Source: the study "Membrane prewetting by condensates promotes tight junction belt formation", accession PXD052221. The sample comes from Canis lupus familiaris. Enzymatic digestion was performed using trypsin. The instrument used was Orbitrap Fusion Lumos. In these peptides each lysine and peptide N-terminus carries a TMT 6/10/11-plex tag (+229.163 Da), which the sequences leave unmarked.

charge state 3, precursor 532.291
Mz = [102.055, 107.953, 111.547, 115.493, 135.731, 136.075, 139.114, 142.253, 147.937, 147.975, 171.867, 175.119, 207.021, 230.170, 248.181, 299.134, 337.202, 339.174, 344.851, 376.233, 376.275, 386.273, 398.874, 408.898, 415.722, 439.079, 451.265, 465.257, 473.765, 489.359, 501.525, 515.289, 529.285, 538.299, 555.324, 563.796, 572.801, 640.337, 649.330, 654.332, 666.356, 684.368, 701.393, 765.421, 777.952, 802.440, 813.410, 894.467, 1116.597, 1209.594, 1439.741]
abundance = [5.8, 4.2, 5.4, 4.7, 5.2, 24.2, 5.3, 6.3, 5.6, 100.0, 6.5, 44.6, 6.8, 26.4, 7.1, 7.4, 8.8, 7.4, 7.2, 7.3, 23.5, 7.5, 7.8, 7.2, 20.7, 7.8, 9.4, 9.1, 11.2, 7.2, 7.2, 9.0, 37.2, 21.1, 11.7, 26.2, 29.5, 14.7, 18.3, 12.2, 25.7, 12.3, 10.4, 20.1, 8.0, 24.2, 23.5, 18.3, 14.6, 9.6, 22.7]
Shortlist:
1. RWEEVQSYIR (99%)
Elemental formula: C69[13C]4H112N19[15N]O20
Explained intensity: 54%
Bonds covered: 8 of 9
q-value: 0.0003
Measured neutral mass: 1593.851 Da
Order not shown by the fragments: W2-E3
Peak identities: 175.12 = y1 | 451.27 = y3 | 538.30 = y4 | 666.36 = y5 | 765.42 = y6 | 894.47 = y7 | 1209.59 = y9 | 386.27 = b1 | 701.39 = b3 | 415.72 = b4^2 | 465.26 = b5^2 | 529.29 = b6^2 | 572.80 = b7^2 | 654.33 = b8^2 | 649.33 = y5-NH3 | 555.32 = b2-NH3 | 684.37 = b3-NH3 | 813.41 = b4-NH3 | 563.80 = b7-H2O^2 | 102.06 = imm(E) | 136.08 = imm(Y) | 230.17 = intact tag